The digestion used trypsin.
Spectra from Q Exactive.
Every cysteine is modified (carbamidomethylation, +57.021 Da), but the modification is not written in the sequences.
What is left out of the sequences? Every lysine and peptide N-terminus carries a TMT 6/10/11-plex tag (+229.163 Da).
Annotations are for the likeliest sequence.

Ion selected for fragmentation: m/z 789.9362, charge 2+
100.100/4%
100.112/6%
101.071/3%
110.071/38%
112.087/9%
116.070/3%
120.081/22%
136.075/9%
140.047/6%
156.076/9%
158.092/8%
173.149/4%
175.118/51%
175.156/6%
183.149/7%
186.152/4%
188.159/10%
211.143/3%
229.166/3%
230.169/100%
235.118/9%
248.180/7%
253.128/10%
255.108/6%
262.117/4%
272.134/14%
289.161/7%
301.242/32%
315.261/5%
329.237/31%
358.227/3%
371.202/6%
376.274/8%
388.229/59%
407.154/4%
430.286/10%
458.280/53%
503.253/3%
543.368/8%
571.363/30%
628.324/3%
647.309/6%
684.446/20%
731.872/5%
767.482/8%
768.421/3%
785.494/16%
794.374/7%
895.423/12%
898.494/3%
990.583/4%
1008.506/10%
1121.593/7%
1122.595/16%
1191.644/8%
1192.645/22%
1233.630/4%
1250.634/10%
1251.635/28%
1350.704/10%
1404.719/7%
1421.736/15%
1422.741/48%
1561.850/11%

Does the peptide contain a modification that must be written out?
No, none to report.

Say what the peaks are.
m/z 175.12: y1 +R
m/z 289.16: y2 +N
m/z 388.23: y3 +V
m/z 503.25: y4 +D
m/z 647.31: y6 +GS
m/z 794.37: y7 +F
m/z 895.42: y8 +T
m/z 1008.51: y9 +I
m/z 1121.59: y10 +I
m/z 1250.63: y11 +E
m/z 329.24: b1 +V
m/z 458.28: b2 +E
m/z 571.36: b3 +I
m/z 684.45: b4 +I
m/z 785.49: b5 +T
m/z 1191.64: b9
m/z 158.09: y1-NH3
m/z 272.13: y2-NH3
m/z 371.20: y3-NH3
m/z 767.48: b5-H2O
m/z 301.24: a1
m/z 430.29: a2
m/z 543.37: a3
m/z 407.15: internal-FGSD
m/z 112.09: immonium R-NH3
m/z 120.08: immonium F
m/z 230.17: tag ion

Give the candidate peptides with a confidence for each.
#1 VEIITFGSDVNR [secure, 99%]

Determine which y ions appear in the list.
y1, y2, y3, y4, y6, y7, y8, y9, y10 and y11.